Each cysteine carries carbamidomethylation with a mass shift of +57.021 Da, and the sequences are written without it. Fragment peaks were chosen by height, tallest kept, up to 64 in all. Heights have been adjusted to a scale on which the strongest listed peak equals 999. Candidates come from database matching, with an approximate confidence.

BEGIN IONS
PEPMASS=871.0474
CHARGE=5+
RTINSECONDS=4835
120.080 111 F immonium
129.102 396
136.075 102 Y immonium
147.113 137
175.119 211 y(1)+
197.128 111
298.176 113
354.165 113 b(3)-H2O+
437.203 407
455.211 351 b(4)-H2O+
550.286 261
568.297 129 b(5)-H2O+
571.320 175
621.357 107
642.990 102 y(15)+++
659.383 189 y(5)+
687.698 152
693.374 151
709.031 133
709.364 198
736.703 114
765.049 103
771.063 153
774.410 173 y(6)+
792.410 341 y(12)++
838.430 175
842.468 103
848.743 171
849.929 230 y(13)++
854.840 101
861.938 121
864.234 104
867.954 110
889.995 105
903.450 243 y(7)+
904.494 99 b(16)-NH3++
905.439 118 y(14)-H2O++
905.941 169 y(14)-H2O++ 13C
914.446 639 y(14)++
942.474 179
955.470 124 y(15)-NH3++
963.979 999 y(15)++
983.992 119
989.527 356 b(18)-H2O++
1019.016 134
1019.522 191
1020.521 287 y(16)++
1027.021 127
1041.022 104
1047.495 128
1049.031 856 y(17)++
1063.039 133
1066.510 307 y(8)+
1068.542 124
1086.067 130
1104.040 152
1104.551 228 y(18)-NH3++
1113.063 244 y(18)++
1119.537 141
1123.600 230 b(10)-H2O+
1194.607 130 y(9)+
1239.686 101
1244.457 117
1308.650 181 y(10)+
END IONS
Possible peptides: {"Q(+0.98)LETLGQEKLKLEAELGNMQGLVEDFKNKYEDEINKR": "more likely than not", "QLETLGQEKLKLEAELGN(+0.98)MQGLVEDFKNKYEDEINKR": "less likely", "QLETLGQ(+0.98)EKLKLEAELGNMQGLVEDFKNKYEDEINKR": "less likely"}
Positional isomers that this scan does not fully resolve.
Protein: Keratin, type II cytoskeletal 8 (KRT8, P05787)

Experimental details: The sample material stems from Homo sapiens. Sample conditions: clinical group: histologically normal; time: fetal; material: gut; extract: basic reversed-phase peptide fractionation; method: basic reversed-phase fractionation, LTQ Orbitrap Elite; fraction: 13. Protein digestion was performed with trypsin. Frag. method: HCD.